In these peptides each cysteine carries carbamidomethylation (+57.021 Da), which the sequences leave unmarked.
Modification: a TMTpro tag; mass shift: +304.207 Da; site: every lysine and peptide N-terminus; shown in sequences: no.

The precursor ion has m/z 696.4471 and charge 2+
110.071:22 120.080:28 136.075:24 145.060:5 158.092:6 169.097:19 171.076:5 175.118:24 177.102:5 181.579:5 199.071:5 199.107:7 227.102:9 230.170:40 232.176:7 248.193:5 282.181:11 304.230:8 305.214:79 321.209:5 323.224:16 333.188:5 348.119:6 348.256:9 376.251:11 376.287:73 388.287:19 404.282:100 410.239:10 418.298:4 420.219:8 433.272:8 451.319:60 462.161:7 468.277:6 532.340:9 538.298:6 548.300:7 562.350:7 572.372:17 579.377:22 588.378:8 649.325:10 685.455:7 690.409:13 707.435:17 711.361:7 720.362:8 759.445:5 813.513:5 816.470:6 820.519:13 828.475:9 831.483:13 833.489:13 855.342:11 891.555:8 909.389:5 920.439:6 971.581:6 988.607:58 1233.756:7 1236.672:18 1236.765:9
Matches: {"VPAIQQK": "very high, 99%"}
Monoisotopic mass: 1390.8793 Da
Precursor mass error: +0.2 ppm
Bond coverage: 6 of 6
Protein: WASH complex subunit 3 (Washc3, Q9CR27)
Protein positions: 18-24
Protein's organism: Mus musculus
Neutral mass: 1390.880 Da
Residues whose order the peaks leave open: none
Peak annotations: internal-PA at 169.097, internal-PAI at 282.181, tag ion at 305.214, a1 at 376.287, b1 at 404.282, internal-PAIQ at 410.239, y1 at 451.319, internal-PAIQQ at 538.298, y2-17 at 562.350, b3 at 572.372, y2 at 579.377, b4 at 685.455, y3-17 at 690.409, y3 at 707.435, b5 at 813.513, y4 at 820.519, y5 at 891.555, y6-17 at 971.581, y6 at 988.607

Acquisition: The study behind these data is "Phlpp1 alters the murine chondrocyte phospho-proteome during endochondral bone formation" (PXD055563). Sample source (organism): Mus musculus. Sample conditions: material: chondrocytes; extract: total protein (unenriched); fraction: 02. Proteolytic enzyme: trypsin. MS used: Orbitrap Fusion Lumos.